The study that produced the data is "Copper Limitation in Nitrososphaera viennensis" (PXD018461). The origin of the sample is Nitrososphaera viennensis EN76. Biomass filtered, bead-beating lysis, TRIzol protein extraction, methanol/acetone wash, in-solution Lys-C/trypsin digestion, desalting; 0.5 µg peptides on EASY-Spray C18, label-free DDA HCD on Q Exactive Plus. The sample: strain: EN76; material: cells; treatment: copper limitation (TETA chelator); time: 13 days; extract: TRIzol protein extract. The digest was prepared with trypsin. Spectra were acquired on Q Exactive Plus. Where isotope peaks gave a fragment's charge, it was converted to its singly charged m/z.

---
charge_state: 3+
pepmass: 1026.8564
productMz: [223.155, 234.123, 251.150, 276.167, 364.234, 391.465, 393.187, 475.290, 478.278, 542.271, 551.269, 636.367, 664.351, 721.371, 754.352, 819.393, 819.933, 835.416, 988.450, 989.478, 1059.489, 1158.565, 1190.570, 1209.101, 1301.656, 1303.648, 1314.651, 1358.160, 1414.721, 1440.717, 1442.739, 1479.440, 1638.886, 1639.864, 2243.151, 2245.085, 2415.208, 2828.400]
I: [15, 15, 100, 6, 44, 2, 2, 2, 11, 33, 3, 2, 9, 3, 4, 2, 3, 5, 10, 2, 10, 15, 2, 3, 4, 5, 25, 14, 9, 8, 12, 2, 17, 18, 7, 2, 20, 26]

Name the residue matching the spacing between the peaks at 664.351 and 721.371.
Gap of 57.020 observed, consistent with residue mass 57.021 for glycine (G).

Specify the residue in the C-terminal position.
Residue: arginine (R).

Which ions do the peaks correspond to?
{"276.167": "y2", "542.271": "y4", "754.352": "y6", "988.450": "y8", "1059.489": "y9", "1158.565": "y10", "1314.651": "y12", "1442.739": "y13", "1638.886": "y15", "819.933": "y15(2+)", "2415.208": "y22", "1358.160": "y24(2+)", "2828.400": "y25", "1414.721": "y25(2+)", "251.150": "b2", "364.234": "b3", "478.278": "b4", "664.351": "b5", "721.371": "b6", "835.416": "b7", "1303.648": "b11", "1440.717": "b12", "223.155": "a2", "636.367": "a5", "551.269": "HINW internal"}

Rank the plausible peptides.
IHINWGNPEIEHPVKGVVAFSPDHETR (99%)

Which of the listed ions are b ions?
b2, b3, b4, b5, b6, b7, b11 and b12.